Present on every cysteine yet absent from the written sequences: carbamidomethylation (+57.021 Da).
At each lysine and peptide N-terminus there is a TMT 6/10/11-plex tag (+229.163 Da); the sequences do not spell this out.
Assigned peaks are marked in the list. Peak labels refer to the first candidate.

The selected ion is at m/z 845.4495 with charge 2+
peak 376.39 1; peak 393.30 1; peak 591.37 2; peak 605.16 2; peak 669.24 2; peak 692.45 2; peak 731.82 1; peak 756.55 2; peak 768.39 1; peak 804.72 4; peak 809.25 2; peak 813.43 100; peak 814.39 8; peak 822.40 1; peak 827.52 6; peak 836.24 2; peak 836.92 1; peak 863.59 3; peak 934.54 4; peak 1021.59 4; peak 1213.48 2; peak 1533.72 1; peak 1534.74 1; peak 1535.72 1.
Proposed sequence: no confident match

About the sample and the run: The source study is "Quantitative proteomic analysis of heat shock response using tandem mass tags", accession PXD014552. Sample species: Saccharomyces cerevisiae. Yeast proteome changes during the heat shock response were quantified with TMT 2-plex labelling to assess the precision of peptide-level quantitation using multinotch MS3. Each labelled mix combines two conditions, was fractionated by basic-pH reversed-phase chromatography, and was analysed as a series of fractions; three such experiments were run. Fragment m/z values are accurate only to about 0.5.